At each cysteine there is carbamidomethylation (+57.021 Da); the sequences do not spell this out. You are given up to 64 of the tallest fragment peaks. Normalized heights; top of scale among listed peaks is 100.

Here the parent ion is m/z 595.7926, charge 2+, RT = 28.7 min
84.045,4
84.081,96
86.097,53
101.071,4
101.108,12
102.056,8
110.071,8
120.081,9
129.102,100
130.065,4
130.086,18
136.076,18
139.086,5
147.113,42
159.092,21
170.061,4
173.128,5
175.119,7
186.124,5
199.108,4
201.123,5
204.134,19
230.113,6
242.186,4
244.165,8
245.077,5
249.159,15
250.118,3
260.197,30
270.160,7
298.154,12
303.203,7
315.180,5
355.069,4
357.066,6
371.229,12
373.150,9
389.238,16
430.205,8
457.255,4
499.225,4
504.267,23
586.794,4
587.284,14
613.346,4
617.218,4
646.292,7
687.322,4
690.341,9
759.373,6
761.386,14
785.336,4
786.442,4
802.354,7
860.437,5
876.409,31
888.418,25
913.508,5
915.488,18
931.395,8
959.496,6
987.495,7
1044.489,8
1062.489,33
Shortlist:
#1 KWDAWN[+0.9840]ELK - 0.90
Modified residues: deamidation on N6; Theoretical neutral mass: 1189.5768 Da; Matched intensity: 71%; Backbone bonds with an ion: 8 of 8; Protein: Acyl-CoA-binding protein (DBI, P07108); Species: Homo sapiens; Neutral mass: 1189.571 Da
Fragment annotation:
147.113	y1+
260.197	y2+
389.238	y3+
504.267	y4+
690.341	y5+
761.386	y6+
876.409	y7+
1062.489	y8+
315.180	b2+
430.205	b3+
687.322	b5+
802.354	b6+
931.395	b7+
1044.489	b8+
129.102	y1-H2O+
130.086	y1-NH3+
242.186	y2-H2O+
371.229	y3-H2O+
298.154	b2-NH3+
785.336	b6-NH3+
101.108	a1+
586.794	precursor-H2O++
587.284	precursor-NH3++
245.077	N[+0.9840]E internal
373.150	WDA internal
84.045	Imm-E-H2O
84.081	Imm-K-NH3
86.097	Imm-L/I
102.056	Imm-E
159.092	Imm-W

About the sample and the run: Sample source (organism): Homo sapiens. Sample details: run type: fraction series; strain: MHCC97H; material: cells; health: hepatocellular carcinoma; method: Q Exactive, data-dependent LC-MS/MS; fraction: fraction 1. Fragmentation was done with HCD.